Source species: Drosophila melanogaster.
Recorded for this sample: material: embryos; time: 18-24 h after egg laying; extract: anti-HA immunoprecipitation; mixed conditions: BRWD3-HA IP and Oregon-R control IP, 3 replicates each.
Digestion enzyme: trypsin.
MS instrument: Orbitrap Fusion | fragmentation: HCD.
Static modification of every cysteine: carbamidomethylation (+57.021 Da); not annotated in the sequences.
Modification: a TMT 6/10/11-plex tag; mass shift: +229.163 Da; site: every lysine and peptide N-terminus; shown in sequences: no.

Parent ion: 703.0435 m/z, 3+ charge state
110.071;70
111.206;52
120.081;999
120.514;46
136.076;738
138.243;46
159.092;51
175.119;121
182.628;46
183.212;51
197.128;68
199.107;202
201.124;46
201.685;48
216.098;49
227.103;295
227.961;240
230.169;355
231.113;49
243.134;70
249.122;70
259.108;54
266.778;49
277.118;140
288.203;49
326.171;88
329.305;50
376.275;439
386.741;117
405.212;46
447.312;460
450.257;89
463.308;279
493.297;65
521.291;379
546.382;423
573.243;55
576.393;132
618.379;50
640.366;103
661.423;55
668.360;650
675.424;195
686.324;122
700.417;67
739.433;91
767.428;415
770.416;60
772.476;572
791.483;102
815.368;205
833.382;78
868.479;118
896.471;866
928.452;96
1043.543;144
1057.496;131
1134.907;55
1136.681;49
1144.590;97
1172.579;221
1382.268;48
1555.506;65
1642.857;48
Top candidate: GYAFVEFEYPEVAK [very strong]
Mods: only the fixed ones
Molecular formula: C96[13C]8H149N17[15N]2O27
Matched intensity: 74%
Bonds covered: 12 of 13
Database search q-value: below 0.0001
Neutral mass: 2106.109 Da
Order not shown by the fragments: G1-Y2
Peak assignments:
376.275  y1 +K
447.312  y2 +A
546.382  y3 +V
675.424  y4 +E
772.476  y5 +P
386.741  y5++
450.257  b2 +GY
521.291  b3 +A
668.360  b4 +F
767.428  b5 +V
896.471  b6 +E
1043.543  b7 +F
1172.579  b8 +E
493.297  a3
640.366  a4
739.433  a5
868.479  a6
1144.590  a8
199.107  internal-PE-CO
227.103  internal-PE
249.122  internal-EF-CO
259.108  internal-EF-H2O
277.118  internal-EF
326.171  internal-PEV
120.081  imm(F)
136.076  imm(Y)
230.169  tag ion